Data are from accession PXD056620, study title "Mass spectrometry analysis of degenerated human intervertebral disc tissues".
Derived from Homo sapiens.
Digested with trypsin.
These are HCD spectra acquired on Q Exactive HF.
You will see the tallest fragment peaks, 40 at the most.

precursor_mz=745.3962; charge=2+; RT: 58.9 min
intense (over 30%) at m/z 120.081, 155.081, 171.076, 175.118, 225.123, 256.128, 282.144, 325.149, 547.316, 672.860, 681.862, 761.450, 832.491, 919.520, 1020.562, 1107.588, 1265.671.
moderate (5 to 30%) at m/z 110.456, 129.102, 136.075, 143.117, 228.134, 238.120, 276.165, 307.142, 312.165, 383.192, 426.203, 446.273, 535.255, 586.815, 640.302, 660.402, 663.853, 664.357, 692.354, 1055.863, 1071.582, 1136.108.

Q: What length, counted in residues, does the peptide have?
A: The peptide has 15 residues.

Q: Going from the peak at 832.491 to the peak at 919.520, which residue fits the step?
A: Subtraction gives 87.029, which matches the residue mass of serine (S) (87.032).

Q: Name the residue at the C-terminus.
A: Arginine, written R.

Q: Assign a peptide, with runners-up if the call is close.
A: (fo)-VPGTSTSATLTGLTR [fairly high, 85%]

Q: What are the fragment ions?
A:
155.081: int(PG)
175.118: y1
225.123: b2
238.120: int(PGT-H2O)
256.128: int(PGT)
276.165: y2
282.144: b3
383.192: b4
446.273: y4
547.316: y5
640.302: b7-H2O
660.402: y6
672.860: y14-H2O++
681.862: y14++
761.450: y7
832.491: y8
919.520: y9
1020.562: y10
1107.588: y11
1265.671: y13

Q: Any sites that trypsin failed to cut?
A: No missed cleavages.

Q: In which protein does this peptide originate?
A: Fibronectin (FN1, P02751), residues 2241 to 2255.

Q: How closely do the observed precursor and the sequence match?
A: The calculated m/z equals 745.3965; accordingly, the error equals -0.4 ppm.